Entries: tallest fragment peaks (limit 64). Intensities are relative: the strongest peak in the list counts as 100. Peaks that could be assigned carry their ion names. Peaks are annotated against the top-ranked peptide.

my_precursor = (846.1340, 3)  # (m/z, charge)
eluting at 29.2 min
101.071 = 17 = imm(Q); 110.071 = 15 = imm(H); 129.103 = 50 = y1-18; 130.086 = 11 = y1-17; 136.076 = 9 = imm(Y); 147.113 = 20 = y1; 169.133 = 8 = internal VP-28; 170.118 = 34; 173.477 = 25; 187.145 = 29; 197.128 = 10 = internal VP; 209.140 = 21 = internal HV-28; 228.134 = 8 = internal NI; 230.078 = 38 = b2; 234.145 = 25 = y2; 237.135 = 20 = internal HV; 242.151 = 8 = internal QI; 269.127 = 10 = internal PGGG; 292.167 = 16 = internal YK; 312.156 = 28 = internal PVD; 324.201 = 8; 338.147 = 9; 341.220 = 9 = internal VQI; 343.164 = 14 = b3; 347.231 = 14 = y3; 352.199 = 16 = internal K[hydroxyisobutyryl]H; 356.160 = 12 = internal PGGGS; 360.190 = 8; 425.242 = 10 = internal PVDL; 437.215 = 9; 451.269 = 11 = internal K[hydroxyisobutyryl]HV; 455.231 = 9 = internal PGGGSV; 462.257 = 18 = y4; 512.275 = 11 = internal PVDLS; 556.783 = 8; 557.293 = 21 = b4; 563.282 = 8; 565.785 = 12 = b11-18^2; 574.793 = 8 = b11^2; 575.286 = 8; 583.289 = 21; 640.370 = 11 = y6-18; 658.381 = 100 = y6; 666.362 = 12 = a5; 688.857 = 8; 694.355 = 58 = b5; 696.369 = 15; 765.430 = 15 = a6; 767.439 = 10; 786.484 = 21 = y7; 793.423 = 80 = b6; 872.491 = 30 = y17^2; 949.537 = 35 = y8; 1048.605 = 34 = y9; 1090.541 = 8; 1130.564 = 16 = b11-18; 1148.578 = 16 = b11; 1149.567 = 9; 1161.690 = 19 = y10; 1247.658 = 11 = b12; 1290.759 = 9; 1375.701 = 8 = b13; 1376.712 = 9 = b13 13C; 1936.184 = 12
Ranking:
1. DNIK[hydroxyisobutyryl]HVPGGGSVQIVYKPVDLSK 0.90
Monoisotopic mass: 2535.3697 Da; Precursor mass error: +4.1 ppm; Intensity explained: 80%; Bond coverage: 16 of 22; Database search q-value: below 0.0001; Taxon: Mus musculus; Stretches of unproven order: D1-N2, P7-S11, P18-V19

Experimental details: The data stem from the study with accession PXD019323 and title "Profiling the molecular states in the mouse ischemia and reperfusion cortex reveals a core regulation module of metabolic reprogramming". The sample material stems from Mus musculus. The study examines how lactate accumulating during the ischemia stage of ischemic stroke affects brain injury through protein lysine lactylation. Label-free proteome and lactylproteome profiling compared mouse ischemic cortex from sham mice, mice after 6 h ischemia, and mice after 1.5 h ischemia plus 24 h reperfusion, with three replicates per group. Proteolysis: trypsin. MS/MS on Q Exactive Plus, fragmentation by HCD.